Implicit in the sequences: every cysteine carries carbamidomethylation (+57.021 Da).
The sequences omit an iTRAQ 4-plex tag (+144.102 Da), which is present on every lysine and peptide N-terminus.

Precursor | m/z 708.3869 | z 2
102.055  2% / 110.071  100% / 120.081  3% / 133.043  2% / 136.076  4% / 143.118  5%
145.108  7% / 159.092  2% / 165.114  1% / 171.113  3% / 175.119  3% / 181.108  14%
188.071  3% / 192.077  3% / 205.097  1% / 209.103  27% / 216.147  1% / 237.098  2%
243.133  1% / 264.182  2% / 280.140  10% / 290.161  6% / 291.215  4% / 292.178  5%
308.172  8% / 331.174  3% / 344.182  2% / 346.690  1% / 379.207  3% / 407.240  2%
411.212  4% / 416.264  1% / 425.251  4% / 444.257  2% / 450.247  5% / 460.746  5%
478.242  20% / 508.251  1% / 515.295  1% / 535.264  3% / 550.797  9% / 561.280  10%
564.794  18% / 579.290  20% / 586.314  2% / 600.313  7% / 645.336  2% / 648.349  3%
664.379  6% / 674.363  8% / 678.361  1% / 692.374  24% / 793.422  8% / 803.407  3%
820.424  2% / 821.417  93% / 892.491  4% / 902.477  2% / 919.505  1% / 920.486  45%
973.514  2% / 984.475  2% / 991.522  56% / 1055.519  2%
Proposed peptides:
  FGETLEVAHAVV 0.99
Modifications: only the fixed ones
Chemical formula: C62[13C]3H102N15[15N]O19
Theoretical neutral mass: 1414.7578 Da
Mass error: +1.0 ppm
Bond coverage: 9 of 11
Taxon: Mus musculus
Observed mass: 1414.759 Da
Termini: one end was not made by the enzyme
Matched peaks:
102.06,imm(E)
110.07,imm(H)
120.08,imm(F)
143.12,VA-CO internal
145.11,whole tag
171.11,VA internal
181.11,AH-CO internal
209.10,AH internal
243.13,LE internal
264.18,a1
280.14,AHA internal
292.18,b1
308.17,VAH internal
344.18,ETL internal
379.21,VAHA internal
407.24,y4-H2O
425.25,y4
450.25,a3
478.24,b3
561.28,b4-H2O
564.79,b9++
579.29,b4
600.31,b10++
664.38,a5
674.36,b5-H2O
692.37,b5
793.42,a6
803.41,b6-H2O
821.42,b6
892.49,a7
902.48,b7-H2O
920.49,b7
973.51,b8-H2O
991.52,b8

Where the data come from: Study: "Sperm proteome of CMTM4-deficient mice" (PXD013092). Sample species: Mus musculus. Conditions of this sample: material: sperm; itraq mix: Cmtm4 knockout and wild type. Enzyme: trypsin. Analysis was carried out on Q Exactive.